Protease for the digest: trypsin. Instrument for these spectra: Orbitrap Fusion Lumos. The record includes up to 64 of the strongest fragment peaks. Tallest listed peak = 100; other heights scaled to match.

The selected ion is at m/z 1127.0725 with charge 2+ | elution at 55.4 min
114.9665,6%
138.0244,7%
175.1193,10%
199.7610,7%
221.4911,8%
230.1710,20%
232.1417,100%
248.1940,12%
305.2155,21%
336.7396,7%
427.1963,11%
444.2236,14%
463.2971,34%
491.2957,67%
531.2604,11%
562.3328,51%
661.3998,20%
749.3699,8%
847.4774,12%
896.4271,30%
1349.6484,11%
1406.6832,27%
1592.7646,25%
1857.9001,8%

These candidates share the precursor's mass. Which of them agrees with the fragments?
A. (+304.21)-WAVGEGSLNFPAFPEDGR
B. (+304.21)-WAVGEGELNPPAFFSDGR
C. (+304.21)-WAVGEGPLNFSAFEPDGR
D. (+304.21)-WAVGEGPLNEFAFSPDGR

Select D ((+304.21)-WAVGEGPLNEFAFSPDGR). b and y ions matched: 9 for A, 10 for B, 10 for C and 13 for D.

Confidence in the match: confident
Matched peaks:
175.1193: y(1)
232.1417: y(2)
305.2155: intact tag
427.1963: y(4)-17
444.2236: y(4)
463.2971: a(1)
491.2957: b(1)
531.2604: y(5)
562.3328: b(2)
661.3998: b(3)
749.3699: y(7)
847.4774: b(5)
896.4271: y(8)
1349.6484: y(12)
1406.6832: y(13)
1592.7646: y(15)